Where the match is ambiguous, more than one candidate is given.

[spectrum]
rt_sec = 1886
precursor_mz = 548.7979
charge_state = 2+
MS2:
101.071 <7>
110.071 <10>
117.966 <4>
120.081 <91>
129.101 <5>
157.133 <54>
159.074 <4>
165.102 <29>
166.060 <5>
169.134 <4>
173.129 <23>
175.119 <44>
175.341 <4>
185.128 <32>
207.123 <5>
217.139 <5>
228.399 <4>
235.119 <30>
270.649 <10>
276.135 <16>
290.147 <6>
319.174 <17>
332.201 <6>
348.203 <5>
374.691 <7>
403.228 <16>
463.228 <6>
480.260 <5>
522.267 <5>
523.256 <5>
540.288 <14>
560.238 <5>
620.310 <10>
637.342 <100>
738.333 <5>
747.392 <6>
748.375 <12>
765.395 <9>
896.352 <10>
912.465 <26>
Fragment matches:
101.071 → Q immonium
110.071 → H immonium
120.081 → F immonium
157.133 → a2
175.119 → y1
185.128 → b2
207.123 → int(PH-CO)
235.119 → int(PH)
270.649 → y4 2+
276.135 → int(FQ)
290.147 → y2
319.174 → y5 2+
332.201 → b3
348.203 → int(PHL)
374.691 → y6-NH3 2+
403.228 → y3
463.228 → int(PHLD)
523.256 → y4-NH3
540.288 → y4
620.310 → y5-NH3
637.342 → y5
747.392 → y6-H2O
748.375 → y6-NH3
765.395 → y6
912.465 → y7
Rank 1: ALFQPHLDR (0.99)
Mods: none; Molecular formula: C50H77N15O13; Monoisotopic mass: 1095.5825 Da; Matched intensity: 82%; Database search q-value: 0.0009; Species: Haloferax volcanii; Precursor neutral mass: 1095.581 Da; Termini: one end was not made by the enzyme

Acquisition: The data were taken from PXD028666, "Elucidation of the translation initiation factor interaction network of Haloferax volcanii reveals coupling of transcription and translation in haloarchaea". The sample was sourced from Haloferax volcanii. Sample details: material: cytoplasmic extract, nickel affinity eluate; extract: His6-tag co-affinity isolation, tryptic digest. Protease used: trypsin. Spectra were recorded on LTQ Orbitrap Velos using HCD fragmentation.